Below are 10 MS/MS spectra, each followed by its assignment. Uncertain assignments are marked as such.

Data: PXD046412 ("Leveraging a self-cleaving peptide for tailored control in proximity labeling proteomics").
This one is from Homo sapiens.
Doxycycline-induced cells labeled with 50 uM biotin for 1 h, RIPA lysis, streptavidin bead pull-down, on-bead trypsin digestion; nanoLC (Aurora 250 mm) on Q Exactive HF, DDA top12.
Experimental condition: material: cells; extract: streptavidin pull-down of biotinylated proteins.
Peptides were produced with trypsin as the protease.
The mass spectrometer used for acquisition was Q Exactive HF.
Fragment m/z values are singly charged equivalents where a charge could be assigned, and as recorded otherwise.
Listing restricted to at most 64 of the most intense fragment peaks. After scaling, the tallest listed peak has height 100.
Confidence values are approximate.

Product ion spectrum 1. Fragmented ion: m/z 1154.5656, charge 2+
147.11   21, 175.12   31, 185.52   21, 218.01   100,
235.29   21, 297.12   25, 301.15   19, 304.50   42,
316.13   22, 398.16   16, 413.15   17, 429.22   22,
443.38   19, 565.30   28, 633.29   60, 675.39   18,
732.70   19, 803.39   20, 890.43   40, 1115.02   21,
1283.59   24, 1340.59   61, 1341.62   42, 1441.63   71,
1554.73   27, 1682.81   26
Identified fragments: nothing assigned
Proposed peptides: no confident match

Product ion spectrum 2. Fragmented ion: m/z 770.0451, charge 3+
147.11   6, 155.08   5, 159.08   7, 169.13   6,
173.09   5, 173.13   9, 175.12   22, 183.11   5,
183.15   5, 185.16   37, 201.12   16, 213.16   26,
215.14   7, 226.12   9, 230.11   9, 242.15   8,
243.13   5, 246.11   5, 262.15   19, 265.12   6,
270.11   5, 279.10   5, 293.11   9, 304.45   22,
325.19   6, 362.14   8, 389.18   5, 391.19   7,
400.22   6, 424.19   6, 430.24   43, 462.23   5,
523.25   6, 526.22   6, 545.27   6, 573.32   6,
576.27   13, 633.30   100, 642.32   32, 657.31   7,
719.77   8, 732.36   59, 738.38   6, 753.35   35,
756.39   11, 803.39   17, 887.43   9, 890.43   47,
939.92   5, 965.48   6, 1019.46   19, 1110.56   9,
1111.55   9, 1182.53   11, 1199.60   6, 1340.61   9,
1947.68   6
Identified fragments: nothing assigned
Proposed peptides: unknown

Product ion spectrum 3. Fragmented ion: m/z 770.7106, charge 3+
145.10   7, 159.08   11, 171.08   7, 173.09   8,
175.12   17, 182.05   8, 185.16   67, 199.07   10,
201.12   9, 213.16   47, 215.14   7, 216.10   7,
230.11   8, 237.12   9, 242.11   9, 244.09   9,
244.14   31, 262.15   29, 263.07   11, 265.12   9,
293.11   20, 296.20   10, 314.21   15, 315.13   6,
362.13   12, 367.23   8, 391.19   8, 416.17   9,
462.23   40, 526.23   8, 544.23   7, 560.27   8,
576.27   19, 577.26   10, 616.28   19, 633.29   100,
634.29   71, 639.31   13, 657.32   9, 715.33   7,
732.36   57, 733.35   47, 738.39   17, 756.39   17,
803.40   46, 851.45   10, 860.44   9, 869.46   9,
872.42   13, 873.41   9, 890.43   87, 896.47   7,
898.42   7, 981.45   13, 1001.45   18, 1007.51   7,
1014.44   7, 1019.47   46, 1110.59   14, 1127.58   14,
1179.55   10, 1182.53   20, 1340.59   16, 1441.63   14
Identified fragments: nothing assigned
Proposed peptides: not identified

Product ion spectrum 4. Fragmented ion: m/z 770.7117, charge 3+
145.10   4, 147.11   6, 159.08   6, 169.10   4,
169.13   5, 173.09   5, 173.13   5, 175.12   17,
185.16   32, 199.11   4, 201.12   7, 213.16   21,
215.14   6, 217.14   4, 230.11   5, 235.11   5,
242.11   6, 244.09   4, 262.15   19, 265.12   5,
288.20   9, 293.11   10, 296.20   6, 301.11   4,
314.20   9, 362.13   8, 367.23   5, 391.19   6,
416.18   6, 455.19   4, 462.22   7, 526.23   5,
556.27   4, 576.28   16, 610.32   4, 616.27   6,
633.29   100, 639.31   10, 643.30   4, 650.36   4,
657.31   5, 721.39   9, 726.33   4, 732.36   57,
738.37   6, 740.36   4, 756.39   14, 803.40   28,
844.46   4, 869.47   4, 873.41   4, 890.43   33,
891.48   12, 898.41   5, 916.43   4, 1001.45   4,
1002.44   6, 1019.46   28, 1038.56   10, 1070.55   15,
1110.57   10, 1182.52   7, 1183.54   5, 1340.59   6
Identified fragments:
556.27 → y10^2
756.39 → b7
869.47 → b8
610.32 → b6-18
738.37 → b7-18
Proposed peptides:
#1 LGAEKEQLDQSLNSLHQEVDG, 0.60

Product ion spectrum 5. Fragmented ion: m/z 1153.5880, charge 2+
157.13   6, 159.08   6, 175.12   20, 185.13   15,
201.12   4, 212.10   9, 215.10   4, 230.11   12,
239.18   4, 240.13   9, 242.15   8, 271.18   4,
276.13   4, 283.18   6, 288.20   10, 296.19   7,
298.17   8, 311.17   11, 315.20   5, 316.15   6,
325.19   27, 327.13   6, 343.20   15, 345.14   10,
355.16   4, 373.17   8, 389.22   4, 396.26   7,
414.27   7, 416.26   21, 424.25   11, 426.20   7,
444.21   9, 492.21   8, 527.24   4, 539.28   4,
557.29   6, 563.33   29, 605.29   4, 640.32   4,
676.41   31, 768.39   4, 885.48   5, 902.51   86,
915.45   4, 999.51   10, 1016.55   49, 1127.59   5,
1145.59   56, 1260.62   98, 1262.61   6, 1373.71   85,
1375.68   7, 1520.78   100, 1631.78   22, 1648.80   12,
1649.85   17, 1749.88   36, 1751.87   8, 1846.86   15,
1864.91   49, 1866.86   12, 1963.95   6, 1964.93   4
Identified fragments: nothing assigned
Proposed peptides: no confident match

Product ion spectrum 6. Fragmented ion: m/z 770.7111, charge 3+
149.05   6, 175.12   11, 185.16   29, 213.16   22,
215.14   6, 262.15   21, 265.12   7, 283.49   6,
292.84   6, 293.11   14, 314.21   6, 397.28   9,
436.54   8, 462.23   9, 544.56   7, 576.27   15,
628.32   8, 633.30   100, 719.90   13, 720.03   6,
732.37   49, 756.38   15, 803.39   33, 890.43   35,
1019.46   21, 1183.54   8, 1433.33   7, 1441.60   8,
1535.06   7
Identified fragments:
175.12 → y1
628.32 → y10^2
1183.54 → b10
1441.60 → b12
Proposed peptides:
#1 MFENFVSVTQEEDVPQVRR, 0.60

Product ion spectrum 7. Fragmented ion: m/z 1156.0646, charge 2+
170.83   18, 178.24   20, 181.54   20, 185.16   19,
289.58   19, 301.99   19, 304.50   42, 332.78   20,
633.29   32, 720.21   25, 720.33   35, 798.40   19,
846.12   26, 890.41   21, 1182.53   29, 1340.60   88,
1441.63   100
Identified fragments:
633.29 → b6
720.33 → b7
1441.63 → b13-18
Proposed peptides:
#1 STSQTQSLTIC[+58.0055]HNKTTVTSSK with an M+1 precursor, 0.25

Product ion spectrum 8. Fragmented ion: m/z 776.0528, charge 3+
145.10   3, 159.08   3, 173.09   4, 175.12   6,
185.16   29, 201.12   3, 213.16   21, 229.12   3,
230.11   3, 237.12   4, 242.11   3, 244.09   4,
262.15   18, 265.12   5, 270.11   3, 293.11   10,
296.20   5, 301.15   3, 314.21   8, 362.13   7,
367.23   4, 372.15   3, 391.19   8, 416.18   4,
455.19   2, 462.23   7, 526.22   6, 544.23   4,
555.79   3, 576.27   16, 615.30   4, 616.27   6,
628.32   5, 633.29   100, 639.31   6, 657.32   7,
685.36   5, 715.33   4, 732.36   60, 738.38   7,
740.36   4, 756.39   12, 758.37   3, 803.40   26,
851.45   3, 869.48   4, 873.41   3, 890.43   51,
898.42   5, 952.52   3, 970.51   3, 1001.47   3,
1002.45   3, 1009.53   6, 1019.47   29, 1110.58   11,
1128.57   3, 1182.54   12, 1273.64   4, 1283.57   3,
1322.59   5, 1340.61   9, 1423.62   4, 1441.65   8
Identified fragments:
555.79 → y13^2
416.18 → b5
740.36 → b9
1273.64 → b16
237.12 → y5-17^2
851.45 → y10-18
756.39 → y18-18^2
270.11 → b3-18
159.08 → a2
Proposed peptides:
#1 GETGAVGAPGAPGPPGSPGPAGPTGKQG, 0.35
#2 TGINQPPSLTPSNFPSPNQSSR, 0.10

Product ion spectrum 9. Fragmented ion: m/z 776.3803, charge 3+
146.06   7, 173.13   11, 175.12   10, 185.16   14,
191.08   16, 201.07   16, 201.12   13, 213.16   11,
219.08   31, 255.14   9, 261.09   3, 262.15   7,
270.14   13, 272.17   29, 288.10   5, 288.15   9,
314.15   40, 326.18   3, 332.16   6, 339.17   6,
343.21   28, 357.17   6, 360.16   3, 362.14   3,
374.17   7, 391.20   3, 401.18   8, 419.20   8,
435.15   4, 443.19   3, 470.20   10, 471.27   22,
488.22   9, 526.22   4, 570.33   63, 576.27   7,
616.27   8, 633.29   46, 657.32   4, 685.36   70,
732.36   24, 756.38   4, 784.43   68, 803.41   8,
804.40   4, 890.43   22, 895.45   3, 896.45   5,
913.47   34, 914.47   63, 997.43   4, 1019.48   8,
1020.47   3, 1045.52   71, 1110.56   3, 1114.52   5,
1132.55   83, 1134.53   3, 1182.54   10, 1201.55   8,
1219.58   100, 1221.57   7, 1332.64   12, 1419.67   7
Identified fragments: nothing assigned
Proposed peptides: no confident match

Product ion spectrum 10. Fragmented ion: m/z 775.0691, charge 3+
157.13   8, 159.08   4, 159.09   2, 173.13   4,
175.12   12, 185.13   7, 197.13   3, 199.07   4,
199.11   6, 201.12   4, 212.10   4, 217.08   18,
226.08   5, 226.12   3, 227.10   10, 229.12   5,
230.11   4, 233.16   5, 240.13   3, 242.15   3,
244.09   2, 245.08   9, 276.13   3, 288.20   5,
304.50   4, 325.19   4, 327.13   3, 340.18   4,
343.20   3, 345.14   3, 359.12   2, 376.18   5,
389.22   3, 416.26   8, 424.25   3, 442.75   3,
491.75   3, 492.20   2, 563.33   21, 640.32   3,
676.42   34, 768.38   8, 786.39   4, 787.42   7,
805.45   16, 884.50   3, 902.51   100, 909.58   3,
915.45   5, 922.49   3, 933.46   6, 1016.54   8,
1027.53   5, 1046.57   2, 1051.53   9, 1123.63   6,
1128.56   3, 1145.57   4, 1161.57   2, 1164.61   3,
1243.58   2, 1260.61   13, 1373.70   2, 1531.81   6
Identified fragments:
1123.63 → y11
786.39 → b7
676.42 → y6-17
768.38 → b7-18
1051.53 → b20-18^2
159.09 → W immonium
Proposed peptides:
#1 LNAAETWVDISSNTAGKTLFGK, 0.45
#2 MASVSSATFSGHGARSLLQFLR, 0.10